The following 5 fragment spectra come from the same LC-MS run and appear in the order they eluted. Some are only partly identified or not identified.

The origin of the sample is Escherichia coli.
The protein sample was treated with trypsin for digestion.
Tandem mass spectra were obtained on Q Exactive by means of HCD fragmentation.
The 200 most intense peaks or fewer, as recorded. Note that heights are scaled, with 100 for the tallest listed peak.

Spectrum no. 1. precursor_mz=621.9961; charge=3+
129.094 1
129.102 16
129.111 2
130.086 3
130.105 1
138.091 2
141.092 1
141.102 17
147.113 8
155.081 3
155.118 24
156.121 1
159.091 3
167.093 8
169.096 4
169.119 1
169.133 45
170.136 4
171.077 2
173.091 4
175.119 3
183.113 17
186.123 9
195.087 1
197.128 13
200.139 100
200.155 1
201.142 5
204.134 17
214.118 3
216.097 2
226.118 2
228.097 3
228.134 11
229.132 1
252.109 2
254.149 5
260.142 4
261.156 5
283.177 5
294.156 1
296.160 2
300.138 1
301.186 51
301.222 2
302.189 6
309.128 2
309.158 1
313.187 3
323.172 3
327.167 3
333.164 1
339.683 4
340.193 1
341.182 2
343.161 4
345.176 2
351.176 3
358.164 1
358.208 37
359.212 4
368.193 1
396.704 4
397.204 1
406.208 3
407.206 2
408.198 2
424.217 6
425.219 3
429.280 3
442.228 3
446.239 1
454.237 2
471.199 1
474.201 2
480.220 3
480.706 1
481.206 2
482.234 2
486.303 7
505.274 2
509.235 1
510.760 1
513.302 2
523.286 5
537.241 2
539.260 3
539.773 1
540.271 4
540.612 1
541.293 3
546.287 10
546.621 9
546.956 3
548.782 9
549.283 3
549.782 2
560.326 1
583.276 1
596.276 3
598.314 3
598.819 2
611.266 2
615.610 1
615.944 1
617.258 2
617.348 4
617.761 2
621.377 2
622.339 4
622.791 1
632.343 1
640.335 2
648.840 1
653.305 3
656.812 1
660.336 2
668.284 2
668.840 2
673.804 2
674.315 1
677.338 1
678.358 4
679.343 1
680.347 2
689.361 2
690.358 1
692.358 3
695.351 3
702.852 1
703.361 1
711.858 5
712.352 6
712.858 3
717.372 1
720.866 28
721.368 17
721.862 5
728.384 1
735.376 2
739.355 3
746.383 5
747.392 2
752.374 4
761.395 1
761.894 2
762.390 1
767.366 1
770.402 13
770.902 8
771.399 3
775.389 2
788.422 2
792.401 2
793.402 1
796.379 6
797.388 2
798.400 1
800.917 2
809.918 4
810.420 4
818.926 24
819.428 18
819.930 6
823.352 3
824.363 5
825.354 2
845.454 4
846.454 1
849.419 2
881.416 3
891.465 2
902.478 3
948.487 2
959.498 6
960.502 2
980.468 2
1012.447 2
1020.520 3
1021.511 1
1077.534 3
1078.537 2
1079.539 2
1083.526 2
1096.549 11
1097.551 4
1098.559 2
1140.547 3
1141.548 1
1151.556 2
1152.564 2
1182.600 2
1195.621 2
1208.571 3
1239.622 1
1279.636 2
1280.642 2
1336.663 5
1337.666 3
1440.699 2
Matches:
  NIPVGSTVHNVEMK(cam)PGK 60%
  NIPVGSTVHNVEM(cam)KPGK 10%
The fragments leave the site open.
Annotation, taking the likeliest candidate: 200.139 = a2; 301.186 = y3; 169.133 = int(PV-CO); 720.866 = y13^2; 818.926 = y15^2; 819.428 = y15^2 13C; 721.368 = y13^2 13C; 204.134 = y2; 129.102 = y1-H2O; 197.128 = int(PV); 770.402 = y14^2; 1096.549 = y9; 228.134 = b2; 546.287 = y15^3; 548.782 = y9^2; 546.621 = y15^3 13C; 186.123 = y2-H2O; 770.902 = y14^2 13C; 147.113 = y1; 486.303 = y4; 959.498 = y8; 302.189 = y3 13C; 819.930 = y15^2 13C2; 712.352 = y13-NH3^2; 201.142 = a2 13C; 746.383 = y6; 283.177 = y3-H2O; 254.149 = int(PVG); 711.858 = y13-H2O^2; 1097.551 = y9 13C; 343.161 = int(NVE); 845.454 = y7; 809.918 = y15-H2O^2; 540.271 = y9-NH3^2; 810.420 = y15-H2O^2 13C; 617.348 = y5; 170.136 = int(PV-CO) 13C; 712.858 = y13-NH3^2 13C; 130.086 = y1-NH3; 549.283 = y9^2 13C; 692.358 = y12^2; 214.118 = int(NV); 541.293 = int(PVGSTV); 442.228 = int(PVGST); 351.176 = int(VHN); 480.220 = int(HNVE); 598.314 = y10^2; 546.956 = y15^3 13C2; 155.081 = int(PG); 771.399 = y14^2 13C2; 1195.621 = y10; 1279.636 = y11-NH3; 341.182 = int(PVGS); 252.109 = int(HN); 1280.642 = y11-NH3 13C; 474.201 = int(NVEM); 598.819 = y10^2 13C; 960.502 = y8 13C; 549.782 = y9^2 13C2; 761.894 = y14-NH3^2; 747.392 = y6 13C; 1098.559 = y9 13C2; 345.176 = int(VGST); 130.105 = y1-H2O 13C; 762.390 = y14-NH3^2 13C; 539.773 = y9-H2O^2; 846.454 = y7 13C; 648.840 = y11^2; 761.395 = y14-H2O^2

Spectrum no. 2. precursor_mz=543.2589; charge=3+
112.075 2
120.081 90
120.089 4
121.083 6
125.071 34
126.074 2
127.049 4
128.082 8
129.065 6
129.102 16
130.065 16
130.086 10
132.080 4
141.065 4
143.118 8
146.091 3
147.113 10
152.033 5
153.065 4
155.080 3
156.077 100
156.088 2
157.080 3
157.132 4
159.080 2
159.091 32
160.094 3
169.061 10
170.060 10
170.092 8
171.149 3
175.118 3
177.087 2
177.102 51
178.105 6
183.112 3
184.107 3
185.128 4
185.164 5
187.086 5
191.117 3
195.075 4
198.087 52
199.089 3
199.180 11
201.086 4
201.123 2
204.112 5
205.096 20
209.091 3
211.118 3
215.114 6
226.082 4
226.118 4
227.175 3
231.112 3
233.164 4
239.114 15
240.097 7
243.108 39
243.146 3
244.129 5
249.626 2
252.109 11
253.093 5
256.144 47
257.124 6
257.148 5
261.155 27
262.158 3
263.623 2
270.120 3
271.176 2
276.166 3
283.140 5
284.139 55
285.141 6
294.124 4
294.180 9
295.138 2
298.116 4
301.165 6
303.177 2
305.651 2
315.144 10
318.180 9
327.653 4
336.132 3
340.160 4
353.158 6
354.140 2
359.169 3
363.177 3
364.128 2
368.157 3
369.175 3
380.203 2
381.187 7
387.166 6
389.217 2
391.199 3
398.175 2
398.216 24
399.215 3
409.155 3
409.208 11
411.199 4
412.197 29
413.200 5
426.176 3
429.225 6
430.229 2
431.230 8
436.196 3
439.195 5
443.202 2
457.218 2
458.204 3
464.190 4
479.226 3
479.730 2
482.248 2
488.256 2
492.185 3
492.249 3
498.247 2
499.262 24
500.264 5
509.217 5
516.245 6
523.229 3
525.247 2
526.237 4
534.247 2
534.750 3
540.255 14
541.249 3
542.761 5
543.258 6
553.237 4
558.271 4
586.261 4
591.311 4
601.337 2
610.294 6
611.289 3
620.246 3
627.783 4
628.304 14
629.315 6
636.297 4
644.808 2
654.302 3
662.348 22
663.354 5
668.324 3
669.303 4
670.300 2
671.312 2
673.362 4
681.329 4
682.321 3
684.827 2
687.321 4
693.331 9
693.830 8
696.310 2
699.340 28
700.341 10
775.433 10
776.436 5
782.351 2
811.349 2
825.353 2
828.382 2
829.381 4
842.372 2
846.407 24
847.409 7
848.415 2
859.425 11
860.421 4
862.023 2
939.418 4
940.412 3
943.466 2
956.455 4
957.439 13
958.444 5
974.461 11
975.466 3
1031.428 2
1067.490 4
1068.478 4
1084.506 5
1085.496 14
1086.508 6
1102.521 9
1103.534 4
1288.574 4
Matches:
  (cam)-ANPWQQFAETHNK 80%
Annotation: 120.081 = Imm-F; 243.108 = b2; 159.091 = Imm-W; 412.197 = int(PWQ); 699.340 = y6; 261.155 = y2; 499.262 = y4; 398.216 = y3; 846.407 = y7; 129.102 = y1-H2O; 540.255 = int(PWQQ); 1085.496 = y9-NH3; 628.304 = y5; 957.439 = y8-NH3; 974.461 = y8; 147.113 = y1; 700.341 = y6 13C; 130.086 = y1-NH3; 1102.521 = y9; 693.331 = y11^2; 693.830 = y11^2 13C; 381.187 = y3-NH3; 847.409 = y7 13C; 1086.508 = y9-NH3 13C; 129.065 = b1; 610.294 = y5-H2O; 353.158 = int(THN); 543.258 = precursor^3; 121.083 = Imm-F 13C; 215.114 = a2; 500.264 = y4 13C; 509.217 = b4-NH3; 413.200 = int(PWQ) 13C; 244.129 = y2-NH3; 439.195 = int(AETH); 958.444 = y8-NH3 13C; 1084.506 = y9-H2O; 956.455 = y8-H2O; 687.321 = int(PWQQF); 340.160 = b3; 526.237 = b4; 829.381 = y7-NH3; 226.082 = b2-NH3; 1103.534 = y9 13C; 681.329 = y6-H2O; 975.466 = y8 13C; 368.157 = int(ETH); 262.158 = y2 13C; 243.146 = y2-H2O; 654.302 = b5; 160.094 = Imm-W 13C; 479.226 = y8-NH3^2; 399.215 = y3 13C; 682.321 = y6-NH3; 848.415 = y7 13C2; 782.351 = b6; 305.651 = y5-H2O^2; 644.808 = y10^2; 380.203 = y3-H2O; 479.730 = y8-NH3^2 13C; 498.247 = a4; 443.202 = int(WQQ)

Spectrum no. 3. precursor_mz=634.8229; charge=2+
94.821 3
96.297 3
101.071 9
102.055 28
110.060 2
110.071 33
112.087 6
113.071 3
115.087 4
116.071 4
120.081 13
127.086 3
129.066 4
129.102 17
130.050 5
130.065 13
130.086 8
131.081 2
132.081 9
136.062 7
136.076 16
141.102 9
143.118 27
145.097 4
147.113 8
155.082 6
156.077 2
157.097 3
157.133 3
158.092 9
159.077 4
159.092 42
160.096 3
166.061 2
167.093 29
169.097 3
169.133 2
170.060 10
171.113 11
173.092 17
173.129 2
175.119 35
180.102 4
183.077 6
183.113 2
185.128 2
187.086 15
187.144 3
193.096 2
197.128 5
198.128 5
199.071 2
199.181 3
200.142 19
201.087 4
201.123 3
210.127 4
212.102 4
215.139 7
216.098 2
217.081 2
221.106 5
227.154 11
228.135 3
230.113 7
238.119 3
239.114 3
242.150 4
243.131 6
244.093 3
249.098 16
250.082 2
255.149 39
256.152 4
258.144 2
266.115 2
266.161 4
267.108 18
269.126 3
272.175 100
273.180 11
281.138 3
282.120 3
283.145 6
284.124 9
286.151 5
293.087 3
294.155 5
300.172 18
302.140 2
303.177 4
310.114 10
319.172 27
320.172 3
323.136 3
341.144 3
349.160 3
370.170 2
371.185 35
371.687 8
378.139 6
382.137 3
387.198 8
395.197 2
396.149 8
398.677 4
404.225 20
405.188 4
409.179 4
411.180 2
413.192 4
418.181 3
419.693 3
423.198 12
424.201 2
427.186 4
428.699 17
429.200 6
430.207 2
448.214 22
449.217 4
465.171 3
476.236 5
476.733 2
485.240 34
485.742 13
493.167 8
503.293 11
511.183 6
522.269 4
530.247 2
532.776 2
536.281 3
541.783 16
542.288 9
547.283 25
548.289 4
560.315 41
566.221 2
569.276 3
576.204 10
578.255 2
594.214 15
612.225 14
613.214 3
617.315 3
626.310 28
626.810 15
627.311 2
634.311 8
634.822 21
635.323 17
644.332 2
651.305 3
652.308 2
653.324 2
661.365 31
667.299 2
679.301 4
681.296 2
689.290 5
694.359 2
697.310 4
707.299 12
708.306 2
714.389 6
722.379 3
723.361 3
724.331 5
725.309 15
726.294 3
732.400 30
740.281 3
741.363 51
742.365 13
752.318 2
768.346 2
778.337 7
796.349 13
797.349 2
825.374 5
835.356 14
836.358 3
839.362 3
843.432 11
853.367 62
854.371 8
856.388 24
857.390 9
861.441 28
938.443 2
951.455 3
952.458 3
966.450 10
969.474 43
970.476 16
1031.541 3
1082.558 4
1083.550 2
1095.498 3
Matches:
  WILDH(cam)VEGSR 75%
Annotation: 272.175 = a2; 741.363 = y6; 969.474 = y8; 159.092 = Imm-W; 371.185 = y6^2; 175.119 = y1; 485.240 = y8^2; 110.071 = Imm-H; 626.310 = precursor-NH3^2; 102.055 = Imm-E; 319.172 = y3; 547.283 = y5; 856.388 = y7; 448.214 = y4; 634.822 = precursor^2; 300.172 = b2; 428.699 = y7^2; 635.323 = precursor^2 13C; 970.476 = y8 13C; 541.783 = y9^2; 626.810 = precursor-NH3^2 13C; 742.365 = y6 13C; 485.742 = y8^2 13C; 423.198 = int(LDH(cam)); 273.180 = a2 13C; 158.092 = y1-NH3; 857.390 = y7 13C; 542.288 = y9^2 13C; 371.687 = y6^2 13C; 112.087 = Imm-R-NH3; 429.200 = y7^2 13C; 724.331 = y6-NH3; 476.236 = y8-H2O^2; 548.289 = y5 13C; 1082.558 = y9; 522.269 = int(LDH(cam)V); 449.217 = y4 13C; 952.458 = y8-H2O 13C; 160.096 = Imm-W 13C; 951.455 = y8-H2O; 419.693 = y7-H2O^2; 839.362 = y7-NH3; 536.281 = int(ILDH(cam)); 320.172 = y3 13C; 476.733 = y8-H2O^2 13C; 532.776 = y9-H2O^2; 424.201 = int(LDH(cam)) 13C; 627.311 = precursor-NH3^2 13C2; 430.207 = y4-H2O

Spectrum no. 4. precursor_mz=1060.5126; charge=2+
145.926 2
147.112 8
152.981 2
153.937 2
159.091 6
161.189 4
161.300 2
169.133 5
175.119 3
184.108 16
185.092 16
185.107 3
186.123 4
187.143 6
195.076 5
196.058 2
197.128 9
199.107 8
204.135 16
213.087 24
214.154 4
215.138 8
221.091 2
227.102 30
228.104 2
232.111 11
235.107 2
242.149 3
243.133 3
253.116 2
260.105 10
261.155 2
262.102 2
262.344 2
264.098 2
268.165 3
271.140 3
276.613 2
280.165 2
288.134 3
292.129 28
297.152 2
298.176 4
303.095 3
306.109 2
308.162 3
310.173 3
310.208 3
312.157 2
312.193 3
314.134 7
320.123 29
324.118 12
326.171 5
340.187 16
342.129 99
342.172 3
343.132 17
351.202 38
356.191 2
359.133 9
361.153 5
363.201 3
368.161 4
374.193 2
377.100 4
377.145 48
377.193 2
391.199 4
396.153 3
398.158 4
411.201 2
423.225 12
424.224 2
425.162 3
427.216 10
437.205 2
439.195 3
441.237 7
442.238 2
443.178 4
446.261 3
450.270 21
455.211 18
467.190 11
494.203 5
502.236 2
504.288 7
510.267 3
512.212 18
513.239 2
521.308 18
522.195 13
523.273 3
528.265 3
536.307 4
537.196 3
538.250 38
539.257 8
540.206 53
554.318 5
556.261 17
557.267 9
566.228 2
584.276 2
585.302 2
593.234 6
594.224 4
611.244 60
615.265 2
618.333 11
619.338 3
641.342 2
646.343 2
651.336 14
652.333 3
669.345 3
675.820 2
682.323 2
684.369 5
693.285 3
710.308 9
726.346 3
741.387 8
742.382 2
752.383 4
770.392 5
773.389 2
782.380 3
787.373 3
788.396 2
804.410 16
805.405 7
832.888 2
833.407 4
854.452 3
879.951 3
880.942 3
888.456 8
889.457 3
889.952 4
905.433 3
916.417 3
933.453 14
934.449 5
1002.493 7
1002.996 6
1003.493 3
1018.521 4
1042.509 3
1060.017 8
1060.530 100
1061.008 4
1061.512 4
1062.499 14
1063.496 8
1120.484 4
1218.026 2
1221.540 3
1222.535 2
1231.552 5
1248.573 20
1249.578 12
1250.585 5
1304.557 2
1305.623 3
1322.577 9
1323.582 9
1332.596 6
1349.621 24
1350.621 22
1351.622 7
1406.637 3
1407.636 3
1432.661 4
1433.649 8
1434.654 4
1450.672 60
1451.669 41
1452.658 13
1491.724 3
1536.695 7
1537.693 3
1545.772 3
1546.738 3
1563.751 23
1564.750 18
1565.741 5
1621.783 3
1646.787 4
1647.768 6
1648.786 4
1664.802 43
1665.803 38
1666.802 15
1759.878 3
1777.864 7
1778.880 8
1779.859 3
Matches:
  DPEITITTWEEWNSNRK isolated at M+1 99%
Annotation: 342.129 = b3; 1450.672 = y11; 1664.802 = y13; 1451.669 = y11 13C; 538.250 = b5-H2O; 1665.803 = y13 13C; 227.102 = int(PE); 213.087 = b2; 1349.621 = y10; 1563.751 = y12; 1350.621 = y10 13C; 1248.573 = y9; 455.211 = b4; 1564.750 = y12 13C; 343.132 = b3 13C; 556.261 = b5; 804.410 = y6; 185.092 = a2; 340.187 = int(PEI); 1666.802 = y13 13C2; 651.336 = b6-H2O; 933.453 = y7; 1062.499 = y8; 1249.578 = y9 13C; 324.118 = b3-H2O; 618.333 = y5; 427.216 = a4; 197.128 = int(IT-H2O); 557.267 = b5 13C; 539.257 = b5-H2O 13C; 1063.496 = y8 13C; 147.112 = y1; 1433.649 = y11-NH3; 199.107 = int(PE-CO); 215.138 = int(IT); 314.134 = a3; 1002.493 = y16^2; 1351.622 = y10 13C2; 504.288 = y4; 441.237 = int(PEIT); 187.143 = int(IT-CO); 1002.996 = y16^2 13C; 159.091 = Imm-W; 1647.768 = y13-NH3; 1332.596 = y10-NH3; 770.392 = b7; 1250.585 = y9 13C2; 934.449 = y7 13C; 1565.741 = y12 13C2; 195.076 = b2-H2O; 1231.552 = y9-NH3; 554.318 = int(PEITI); 1434.654 = y11-NH3 13C; 1432.661 = y11-H2O; 1646.787 = y13-H2O; 752.383 = b7-H2O; 1546.738 = y12-NH3; 1759.878 = y14-H2O; 619.338 = y5 13C; 243.133 = int(EI); 288.134 = int(TW); 669.345 = b6; 782.380 = y12^2; 1003.493 = y16^2 13C2; 528.265 = a5; 442.238 = int(PEIT) 13C; 437.205 = b4-H2O; 228.104 = int(PE) 13C

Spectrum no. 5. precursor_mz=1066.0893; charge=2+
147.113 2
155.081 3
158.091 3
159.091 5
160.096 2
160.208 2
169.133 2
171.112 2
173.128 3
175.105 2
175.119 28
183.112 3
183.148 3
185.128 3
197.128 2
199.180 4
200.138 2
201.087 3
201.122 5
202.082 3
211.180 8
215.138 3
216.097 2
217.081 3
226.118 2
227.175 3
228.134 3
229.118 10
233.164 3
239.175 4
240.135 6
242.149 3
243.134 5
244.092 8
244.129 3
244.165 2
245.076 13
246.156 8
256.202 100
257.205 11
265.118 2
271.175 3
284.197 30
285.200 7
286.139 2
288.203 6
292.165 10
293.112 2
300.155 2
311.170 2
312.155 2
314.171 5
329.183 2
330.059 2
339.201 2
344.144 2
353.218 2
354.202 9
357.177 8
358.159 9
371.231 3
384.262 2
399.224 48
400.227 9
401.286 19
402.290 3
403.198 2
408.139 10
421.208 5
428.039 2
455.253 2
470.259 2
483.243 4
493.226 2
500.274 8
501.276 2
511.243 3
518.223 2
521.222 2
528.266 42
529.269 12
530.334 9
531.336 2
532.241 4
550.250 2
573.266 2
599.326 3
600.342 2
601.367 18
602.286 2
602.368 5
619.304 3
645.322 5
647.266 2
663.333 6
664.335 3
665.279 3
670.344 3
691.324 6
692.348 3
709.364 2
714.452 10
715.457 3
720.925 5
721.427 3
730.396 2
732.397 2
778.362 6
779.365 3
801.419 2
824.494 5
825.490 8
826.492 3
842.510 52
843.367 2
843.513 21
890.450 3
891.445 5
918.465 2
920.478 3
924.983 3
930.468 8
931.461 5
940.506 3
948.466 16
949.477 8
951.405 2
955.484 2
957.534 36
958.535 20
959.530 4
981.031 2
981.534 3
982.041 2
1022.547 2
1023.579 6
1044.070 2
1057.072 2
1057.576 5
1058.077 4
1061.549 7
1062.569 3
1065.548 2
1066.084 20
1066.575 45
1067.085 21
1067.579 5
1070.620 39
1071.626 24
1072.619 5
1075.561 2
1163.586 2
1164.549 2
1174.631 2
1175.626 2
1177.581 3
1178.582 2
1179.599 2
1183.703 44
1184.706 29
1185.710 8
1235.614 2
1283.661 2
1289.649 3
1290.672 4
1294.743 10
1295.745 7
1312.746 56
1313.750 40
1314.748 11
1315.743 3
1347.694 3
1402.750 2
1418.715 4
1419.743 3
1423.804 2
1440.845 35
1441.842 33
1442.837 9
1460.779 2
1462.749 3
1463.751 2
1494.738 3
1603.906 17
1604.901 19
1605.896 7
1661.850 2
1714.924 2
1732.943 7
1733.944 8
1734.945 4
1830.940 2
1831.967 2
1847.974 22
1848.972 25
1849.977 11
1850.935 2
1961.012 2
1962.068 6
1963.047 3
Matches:
  (cam)-LLDEYKELLDQIAELLR 75%
Annotation: 256.202 = a2; 1312.746 = y11; 842.510 = y7; 399.224 = b3; 1183.703 = y10; 528.266 = b4; 1313.750 = y11 13C; 1070.620 = y9; 957.534 = y8; 1440.845 = y12; 1441.842 = y12 13C; 284.197 = b2; 1184.706 = y10 13C; 175.119 = y1; 1848.972 = y15 13C; 1071.626 = y9 13C; 1847.974 = y15; 843.513 = y7 13C; 958.535 = y8 13C; 1066.084 = precursor^2; 401.286 = y3; 1604.901 = y13 13C; 601.367 = y5; 1603.906 = y13; 948.466 = b7; 245.076 = int(DE); 529.269 = b4 13C; 1314.748 = y11 13C2; 257.205 = a2 13C; 1849.977 = y15 13C2; 292.165 = int(YK); 408.139 = int(DEY); 229.118 = int(LD); 1294.743 = y11-H2O; 714.452 = y6; 1442.837 = y12 13C2; 400.227 = b3 13C; 358.159 = int(LDE); 530.334 = y4; 1733.944 = y14 13C; 500.274 = a4; 825.490 = y7-NH3; 244.092 = int(DQ); 1185.710 = y10 13C2; 949.477 = b7 13C; 357.177 = int(LDQ); 1295.745 = y11-H2O 13C; 1732.943 = y14; 1605.896 = y13 13C2; 1061.549 = b8; 285.200 = b2 13C; 663.333 = a5; 288.203 = y2; 691.324 = b5; 720.925 = y12^2; 201.122 = int(LD-CO); 243.134 = int(EL); 314.171 = int(IAE); 602.368 = y5 13C; 421.208 = int(EYK); 824.494 = y7-H2O; 1057.576 = precursor-NH3^2; 1058.077 = precursor-NH3^2 13C; 199.180 = int(LL-CO); 1734.945 = y14 13C2; 959.530 = y8 13C2; 158.091 = y1-NH3; 271.175 = y2-NH3; 664.335 = a5 13C; 715.457 = y6 13C; 940.506 = y8-NH3; 826.492 = y7-NH3 13C; 242.149 = int(QI); 227.175 = int(LL); 371.231 = a3; 981.534 = y16^2 13C; 215.138 = int(EL-CO); 217.081 = int(DE-CO); 1315.743 = y11 13C3; 402.290 = y3 13C; 201.087 = int(AE); 721.427 = y12^2 13C; 185.128 = int(IA); 982.041 = y16^2 13C2; 1175.626 = b9 13C; 1057.072 = precursor-H2O^2; 216.097 = int(DQ-CO); 1830.940 = y15-NH3; 403.198 = int(EYK-H2O); 501.276 = a4 13C; 709.364 = b11^2; 531.336 = y4 13C; 1174.631 = b9; 384.262 = y3-NH3; 293.112 = int(EY); 171.112 = b1; 1423.804 = y12-NH3; 550.250 = int(EYKE); 470.259 = int(LLDQ); 801.419 = b13^2; 981.031 = y16^2; 1714.924 = y14-H2O; 521.222 = int(LDEY); 265.118 = int(EY-CO)